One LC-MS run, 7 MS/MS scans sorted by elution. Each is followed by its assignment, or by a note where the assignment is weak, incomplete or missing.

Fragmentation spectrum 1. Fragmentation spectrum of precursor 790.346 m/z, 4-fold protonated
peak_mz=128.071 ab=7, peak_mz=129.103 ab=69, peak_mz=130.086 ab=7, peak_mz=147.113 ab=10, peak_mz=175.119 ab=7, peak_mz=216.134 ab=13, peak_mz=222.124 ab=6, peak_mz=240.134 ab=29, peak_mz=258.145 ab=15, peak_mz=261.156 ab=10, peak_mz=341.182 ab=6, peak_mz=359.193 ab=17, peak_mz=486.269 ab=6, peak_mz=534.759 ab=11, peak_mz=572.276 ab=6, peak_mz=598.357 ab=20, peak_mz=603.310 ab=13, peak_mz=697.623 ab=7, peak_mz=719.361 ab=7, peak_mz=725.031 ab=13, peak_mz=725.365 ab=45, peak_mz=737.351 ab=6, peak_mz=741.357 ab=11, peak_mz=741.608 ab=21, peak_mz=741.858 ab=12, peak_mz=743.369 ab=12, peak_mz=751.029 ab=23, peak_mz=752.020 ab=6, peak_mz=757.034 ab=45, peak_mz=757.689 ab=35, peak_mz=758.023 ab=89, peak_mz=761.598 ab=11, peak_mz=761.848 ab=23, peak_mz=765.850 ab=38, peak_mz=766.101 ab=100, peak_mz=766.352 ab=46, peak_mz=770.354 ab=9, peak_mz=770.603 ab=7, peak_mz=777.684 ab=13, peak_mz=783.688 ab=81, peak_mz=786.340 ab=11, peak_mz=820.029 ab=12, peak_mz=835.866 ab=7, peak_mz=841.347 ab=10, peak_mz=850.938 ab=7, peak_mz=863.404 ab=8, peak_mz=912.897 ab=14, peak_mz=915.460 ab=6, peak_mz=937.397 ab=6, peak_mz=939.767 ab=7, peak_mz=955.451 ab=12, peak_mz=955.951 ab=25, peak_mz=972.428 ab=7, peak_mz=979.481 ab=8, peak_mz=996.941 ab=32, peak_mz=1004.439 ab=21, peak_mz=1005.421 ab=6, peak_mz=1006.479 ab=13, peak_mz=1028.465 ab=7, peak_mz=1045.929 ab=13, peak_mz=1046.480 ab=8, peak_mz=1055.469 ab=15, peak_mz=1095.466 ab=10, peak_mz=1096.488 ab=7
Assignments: 147.113 -> y1 +K, 261.156 -> y2 +N, 603.310 -> y6, 841.347 -> y8 +AS[+79.9663], 534.759 -> y10^2 +VK, 786.340 -> b14^2, 1045.929 -> b19^2, 697.623 -> b19^3, 1095.466 -> b20^2 +V, 129.103 -> y1-18, 130.086 -> y1-17, 743.369 -> y8-98, 912.897 -> y18-18^2, 737.351 -> b14-98^2, 996.941 -> b19-98^2, 1046.480 -> b20-98^2, 765.850 -> prec-98^4, 766.101 -> prec-98^4 13C, 766.352 -> prec-98^4 13C2
Proposed peptide: RGSQNS[+79.9663]SEHRPPASSTSEDVKAS[+79.9663]PSSANK
Match probability: 0.25
Close rivals: RGS[+79.9663]QNSSEHRPPASSTSEDVKAS[+79.9663]PSSANK (prob. 0.25); RGSQNSS[+79.9663]EHRPPASSTSEDVKAS[+79.9663]PSSANK (prob. 0.20); RGSQNSSEHRPPAS[+79.9663]STSEDVKAS[+79.9663]PSSANK (prob. 0.15); none of these (prob. 0.15)
Localization is not certain.

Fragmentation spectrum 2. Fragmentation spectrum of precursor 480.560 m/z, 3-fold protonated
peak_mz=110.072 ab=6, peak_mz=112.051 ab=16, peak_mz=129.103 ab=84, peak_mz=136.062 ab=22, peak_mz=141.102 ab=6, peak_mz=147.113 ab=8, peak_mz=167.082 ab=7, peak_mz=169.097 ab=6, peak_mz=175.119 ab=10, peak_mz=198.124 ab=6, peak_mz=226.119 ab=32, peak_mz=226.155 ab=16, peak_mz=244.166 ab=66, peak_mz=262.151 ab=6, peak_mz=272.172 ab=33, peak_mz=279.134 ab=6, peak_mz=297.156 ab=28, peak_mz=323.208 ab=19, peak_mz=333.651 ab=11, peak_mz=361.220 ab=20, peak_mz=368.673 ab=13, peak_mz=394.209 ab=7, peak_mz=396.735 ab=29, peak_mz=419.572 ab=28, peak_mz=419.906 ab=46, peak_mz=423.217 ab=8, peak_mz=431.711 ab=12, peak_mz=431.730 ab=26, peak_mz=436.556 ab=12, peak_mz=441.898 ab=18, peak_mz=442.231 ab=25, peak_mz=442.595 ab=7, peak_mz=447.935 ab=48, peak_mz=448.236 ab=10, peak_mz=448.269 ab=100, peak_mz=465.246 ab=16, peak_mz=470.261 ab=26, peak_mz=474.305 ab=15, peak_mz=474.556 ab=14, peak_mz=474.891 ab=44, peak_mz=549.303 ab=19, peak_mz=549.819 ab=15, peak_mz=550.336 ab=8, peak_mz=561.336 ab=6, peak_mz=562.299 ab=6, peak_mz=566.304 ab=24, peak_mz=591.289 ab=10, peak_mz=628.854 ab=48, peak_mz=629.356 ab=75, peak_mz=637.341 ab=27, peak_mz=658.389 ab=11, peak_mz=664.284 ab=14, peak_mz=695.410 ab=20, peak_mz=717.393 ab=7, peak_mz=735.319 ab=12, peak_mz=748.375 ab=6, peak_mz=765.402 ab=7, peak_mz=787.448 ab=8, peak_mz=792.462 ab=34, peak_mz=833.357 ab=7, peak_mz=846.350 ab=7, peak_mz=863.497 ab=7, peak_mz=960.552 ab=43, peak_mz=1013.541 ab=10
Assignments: 175.119 -> y1 +R, 262.151 -> y2 +S, 361.220 -> y3 +V, 474.305 -> y4 +L, 561.336 -> y5 +S, 658.389 -> y6 +P, 474.556 -> prec-18^3
Proposed peptide: QGSGRES[+79.9663]PSLVSR
Match probability: 0.75
Close rivals: QGS[+79.9663]GRESPSLVSR (prob. 0.15)
Localization is not certain.
Taxon: Mus musculus

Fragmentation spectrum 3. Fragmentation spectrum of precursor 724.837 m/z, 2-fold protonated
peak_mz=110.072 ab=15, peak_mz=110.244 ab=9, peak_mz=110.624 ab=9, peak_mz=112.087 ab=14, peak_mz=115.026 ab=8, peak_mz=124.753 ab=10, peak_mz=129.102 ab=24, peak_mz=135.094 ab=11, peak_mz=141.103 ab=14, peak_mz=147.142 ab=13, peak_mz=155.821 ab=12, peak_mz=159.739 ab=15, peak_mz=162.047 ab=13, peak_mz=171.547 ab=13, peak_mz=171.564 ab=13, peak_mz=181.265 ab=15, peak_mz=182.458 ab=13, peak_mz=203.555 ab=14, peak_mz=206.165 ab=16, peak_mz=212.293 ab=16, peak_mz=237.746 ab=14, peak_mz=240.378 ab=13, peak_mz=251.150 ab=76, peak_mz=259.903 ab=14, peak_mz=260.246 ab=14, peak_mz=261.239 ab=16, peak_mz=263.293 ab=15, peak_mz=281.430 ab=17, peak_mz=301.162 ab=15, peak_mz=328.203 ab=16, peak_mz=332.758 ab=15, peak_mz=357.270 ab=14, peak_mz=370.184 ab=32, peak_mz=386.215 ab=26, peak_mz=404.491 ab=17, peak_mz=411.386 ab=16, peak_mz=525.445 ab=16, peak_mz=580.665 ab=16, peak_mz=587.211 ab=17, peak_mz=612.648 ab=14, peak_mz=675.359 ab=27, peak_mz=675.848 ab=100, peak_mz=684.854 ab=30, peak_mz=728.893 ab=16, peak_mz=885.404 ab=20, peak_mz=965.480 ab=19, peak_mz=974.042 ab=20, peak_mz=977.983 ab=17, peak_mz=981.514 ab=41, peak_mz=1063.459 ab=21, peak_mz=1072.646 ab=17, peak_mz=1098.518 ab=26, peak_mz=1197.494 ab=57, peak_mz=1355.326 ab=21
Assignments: 386.215 -> y4, 981.514 -> y10, 301.162 -> b3 +SRG, 1063.459 -> b10, 370.184 -> b4-98, 965.480 -> b10-98, 675.848 -> prec-98^2, 112.087 -> immonium R-17
Proposed peptide: SRGS[+79.9663]PAAQLDGGPR
Match probability: 0.60
Close rivals: none of these (prob. 0.40)

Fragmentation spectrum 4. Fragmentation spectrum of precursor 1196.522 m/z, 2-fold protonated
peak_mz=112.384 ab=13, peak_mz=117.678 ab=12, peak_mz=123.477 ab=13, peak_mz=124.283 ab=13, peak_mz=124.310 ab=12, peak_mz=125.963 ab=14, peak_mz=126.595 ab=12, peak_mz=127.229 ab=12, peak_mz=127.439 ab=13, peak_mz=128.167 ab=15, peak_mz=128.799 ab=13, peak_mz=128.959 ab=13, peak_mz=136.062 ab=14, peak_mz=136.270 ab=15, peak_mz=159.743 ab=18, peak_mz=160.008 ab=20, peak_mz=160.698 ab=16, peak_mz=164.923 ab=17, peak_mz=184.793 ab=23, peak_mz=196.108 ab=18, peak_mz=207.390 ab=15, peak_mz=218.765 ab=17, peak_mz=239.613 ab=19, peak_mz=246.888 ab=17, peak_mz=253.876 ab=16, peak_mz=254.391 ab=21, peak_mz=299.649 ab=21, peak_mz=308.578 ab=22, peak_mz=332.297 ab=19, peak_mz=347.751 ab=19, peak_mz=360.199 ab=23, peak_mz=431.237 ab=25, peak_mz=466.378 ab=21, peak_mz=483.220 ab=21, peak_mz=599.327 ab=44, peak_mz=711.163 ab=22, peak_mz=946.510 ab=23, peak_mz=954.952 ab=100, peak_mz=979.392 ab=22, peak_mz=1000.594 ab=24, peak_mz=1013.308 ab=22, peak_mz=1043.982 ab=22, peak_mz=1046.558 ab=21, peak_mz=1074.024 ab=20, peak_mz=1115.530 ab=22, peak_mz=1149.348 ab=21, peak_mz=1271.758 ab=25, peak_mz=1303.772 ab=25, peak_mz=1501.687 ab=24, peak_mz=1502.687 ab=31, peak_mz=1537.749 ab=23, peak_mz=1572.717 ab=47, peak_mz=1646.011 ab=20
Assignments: 360.199 -> y4, 431.237 -> y5 +A, 599.327 -> y7 +PA, 1501.687 -> y18, 1572.717 -> y19 +A, 954.952 -> y23^2, 483.220 -> b6-98, 1502.687 -> y18 13C
Proposed peptide: STAGS[+79.9663]PPAAAGSGTGPAGSC[+57.0215]APAAGAGR
Match probability: 0.50
Close rivals: S[+79.9663]TAGSPPAAAGSGTGPAGSC[+57.0215]APAAGAGR (prob. 0.35); ST[+79.9663]AGSPPAAAGSGTGPAGSC[+57.0215]APAAGAGR (prob. 0.05)
Localization is not certain.
Taxon: Mus musculus

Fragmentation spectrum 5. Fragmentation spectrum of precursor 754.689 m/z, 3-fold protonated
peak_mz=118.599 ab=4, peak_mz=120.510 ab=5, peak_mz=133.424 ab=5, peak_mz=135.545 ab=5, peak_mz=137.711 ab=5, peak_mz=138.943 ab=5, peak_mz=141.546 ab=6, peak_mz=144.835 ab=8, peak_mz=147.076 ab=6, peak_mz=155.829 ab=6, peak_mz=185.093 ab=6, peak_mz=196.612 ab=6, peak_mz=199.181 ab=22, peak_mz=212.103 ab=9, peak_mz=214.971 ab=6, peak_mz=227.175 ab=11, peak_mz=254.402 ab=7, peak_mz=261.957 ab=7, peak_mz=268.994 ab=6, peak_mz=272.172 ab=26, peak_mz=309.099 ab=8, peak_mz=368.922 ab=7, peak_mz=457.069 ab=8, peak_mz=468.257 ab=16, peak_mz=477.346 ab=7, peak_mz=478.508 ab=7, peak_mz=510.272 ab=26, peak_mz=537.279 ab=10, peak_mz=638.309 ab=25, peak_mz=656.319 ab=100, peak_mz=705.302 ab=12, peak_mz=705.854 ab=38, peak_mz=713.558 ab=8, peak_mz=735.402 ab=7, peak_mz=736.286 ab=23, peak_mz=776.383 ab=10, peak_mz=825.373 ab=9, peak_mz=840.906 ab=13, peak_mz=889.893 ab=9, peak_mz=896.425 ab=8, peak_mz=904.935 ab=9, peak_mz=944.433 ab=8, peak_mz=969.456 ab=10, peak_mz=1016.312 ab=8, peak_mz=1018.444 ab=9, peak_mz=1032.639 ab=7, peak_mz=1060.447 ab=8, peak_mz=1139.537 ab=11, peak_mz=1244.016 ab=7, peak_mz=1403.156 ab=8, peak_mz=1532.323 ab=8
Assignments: 468.257 -> y4, 825.373 -> y14^2, 889.893 -> y15^2 +E, 1018.444 -> y17^2 +EQ, 227.175 -> b2 +LL, 537.279 -> y5-98, 1060.447 -> y9-17, 776.383 -> y14-98^2, 840.906 -> y15-98^2, 904.935 -> y16-98^2, 969.456 -> y17-98^2, 199.181 -> a2
Proposed peptide: LLEQEALMEQQDAKS[+79.9663]PSHK
Match probability: 0.90
Calculated mass: 2261.0399 Da | Matched intensity: 23% | Taxon: Mus musculus | Residues whose order the peaks leave open: E3-Q4, A6-S15, P16-K19

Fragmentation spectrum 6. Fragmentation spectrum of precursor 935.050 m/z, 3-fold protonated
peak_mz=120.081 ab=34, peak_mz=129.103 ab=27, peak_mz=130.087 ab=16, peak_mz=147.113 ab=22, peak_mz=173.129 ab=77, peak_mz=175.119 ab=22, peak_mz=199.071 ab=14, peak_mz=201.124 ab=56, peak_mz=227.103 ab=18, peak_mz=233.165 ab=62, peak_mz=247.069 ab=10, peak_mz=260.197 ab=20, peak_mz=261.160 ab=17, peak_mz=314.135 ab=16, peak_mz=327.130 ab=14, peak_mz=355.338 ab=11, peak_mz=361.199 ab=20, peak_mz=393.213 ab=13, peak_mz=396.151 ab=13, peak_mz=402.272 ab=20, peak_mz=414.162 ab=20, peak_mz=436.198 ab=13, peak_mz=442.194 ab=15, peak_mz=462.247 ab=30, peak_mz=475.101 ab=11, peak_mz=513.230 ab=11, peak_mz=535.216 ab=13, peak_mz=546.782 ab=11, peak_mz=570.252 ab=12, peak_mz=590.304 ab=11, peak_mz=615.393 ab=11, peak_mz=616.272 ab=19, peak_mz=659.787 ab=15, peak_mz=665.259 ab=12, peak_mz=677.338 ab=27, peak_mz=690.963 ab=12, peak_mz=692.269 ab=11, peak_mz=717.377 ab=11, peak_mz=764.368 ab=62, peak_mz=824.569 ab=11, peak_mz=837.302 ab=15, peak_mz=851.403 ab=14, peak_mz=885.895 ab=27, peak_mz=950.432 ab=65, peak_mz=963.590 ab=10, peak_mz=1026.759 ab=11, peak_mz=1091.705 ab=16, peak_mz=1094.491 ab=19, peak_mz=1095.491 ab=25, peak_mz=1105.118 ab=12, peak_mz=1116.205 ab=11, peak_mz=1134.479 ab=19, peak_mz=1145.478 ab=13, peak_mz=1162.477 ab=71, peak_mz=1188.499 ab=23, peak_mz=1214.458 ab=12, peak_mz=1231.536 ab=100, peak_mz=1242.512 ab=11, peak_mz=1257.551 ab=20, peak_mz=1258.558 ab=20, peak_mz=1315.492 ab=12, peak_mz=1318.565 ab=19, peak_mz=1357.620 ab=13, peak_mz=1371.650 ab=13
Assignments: 175.119 -> y1 +R, 361.199 -> y2 +W, 462.247 -> y3 +T, 590.304 -> y4 +Q, 677.338 -> y5 +S, 764.368 -> y6 +S, 950.432 -> y8 +GE, 665.259 -> y11^2 +PS[+79.9663]D, 201.124 -> b2 +SL, 1134.479 -> y10-98, 1214.458 -> y10-18, 1231.536 -> y11-98, 616.272 -> y11-98^2, 1318.565 -> y12-98, 659.787 -> y12-98^2, 1188.499 -> y22-98^2, 173.129 -> a2, 227.103 -> internal EP, 314.135 -> internal PES, 442.194 -> internal PESQ, 570.252 -> internal PESQQ
Proposed peptide: SLEPESQQSSAENSPS[+79.9663]DGESSQTWR
Match probability: 0.99
Calculated mass: 2802.1254 Da | Matched intensity: 46% | Taxon: Mus musculus | Residues whose order the peaks leave open: S1-L2, E3-S14, P15-D17, G18-E19

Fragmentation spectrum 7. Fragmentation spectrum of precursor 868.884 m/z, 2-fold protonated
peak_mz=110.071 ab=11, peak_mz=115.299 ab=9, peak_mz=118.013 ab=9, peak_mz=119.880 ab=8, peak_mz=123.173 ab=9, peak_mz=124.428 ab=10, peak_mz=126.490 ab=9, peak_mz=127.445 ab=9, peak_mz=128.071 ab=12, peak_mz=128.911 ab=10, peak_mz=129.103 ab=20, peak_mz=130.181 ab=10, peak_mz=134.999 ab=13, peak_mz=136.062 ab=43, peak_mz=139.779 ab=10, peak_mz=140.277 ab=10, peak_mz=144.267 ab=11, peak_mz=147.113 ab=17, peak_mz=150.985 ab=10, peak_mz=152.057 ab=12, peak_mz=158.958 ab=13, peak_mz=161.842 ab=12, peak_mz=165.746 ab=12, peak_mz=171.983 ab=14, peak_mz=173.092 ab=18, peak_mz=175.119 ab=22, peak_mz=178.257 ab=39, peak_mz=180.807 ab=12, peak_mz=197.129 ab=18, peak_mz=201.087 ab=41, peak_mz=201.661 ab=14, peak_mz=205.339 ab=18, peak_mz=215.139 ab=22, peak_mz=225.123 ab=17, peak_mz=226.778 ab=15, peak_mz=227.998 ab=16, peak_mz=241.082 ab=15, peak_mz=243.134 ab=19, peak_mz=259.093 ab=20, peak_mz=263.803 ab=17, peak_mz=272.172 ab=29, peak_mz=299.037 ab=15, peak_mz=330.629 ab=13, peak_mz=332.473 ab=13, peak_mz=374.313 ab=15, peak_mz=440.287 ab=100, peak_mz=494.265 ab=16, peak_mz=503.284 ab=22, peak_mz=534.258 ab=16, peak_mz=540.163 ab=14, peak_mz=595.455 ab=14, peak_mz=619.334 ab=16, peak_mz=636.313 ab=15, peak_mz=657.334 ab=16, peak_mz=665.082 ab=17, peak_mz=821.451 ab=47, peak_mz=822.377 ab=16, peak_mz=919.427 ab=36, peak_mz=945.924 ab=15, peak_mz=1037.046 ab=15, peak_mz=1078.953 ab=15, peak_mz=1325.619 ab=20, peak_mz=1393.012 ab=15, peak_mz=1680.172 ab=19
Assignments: 147.113 -> y1 +K, 440.287 -> y4 +PPV, 822.377 -> y7 +SQS[+79.9663], 919.427 -> y8 +P, 201.087 -> b2 +AE, 129.103 -> y1-18, 821.451 -> y8-98, 1325.619 -> y13-98, 173.092 -> a2
Proposed peptide: AELGMNDSPSQS[+79.9663]PPVK
Match probability: 0.85
Close rivals: AELGMNDSPS[+79.9663]QSPPVK (prob. 0.05)
Localization is not certain.
Calculated mass: 1735.7488 Da | Matched intensity: 27% | Residues whose order the peaks leave open: A1-E2, L3-S8, S10-S12, P13-V15

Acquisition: The specimen is from Mus musculus. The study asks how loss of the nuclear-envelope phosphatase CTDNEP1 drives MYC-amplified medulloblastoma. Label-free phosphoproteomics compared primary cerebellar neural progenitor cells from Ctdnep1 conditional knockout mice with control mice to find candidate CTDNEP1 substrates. Primary cerebellar neural progenitor cells, trypsin digestion, phosphopeptide analysis; nano-LC (EASY-nLC 1200, PepMap C18, 260 min gradient) on Orbitrap Fusion Lumos, data-dependent HCD MS/MS, label-free; PEAKS Studio 8.5. Experimental condition: material: cerebellar neural progenitor cells (primary culture); extract: phosphopeptides. Proteins were cut into peptides with trypsin.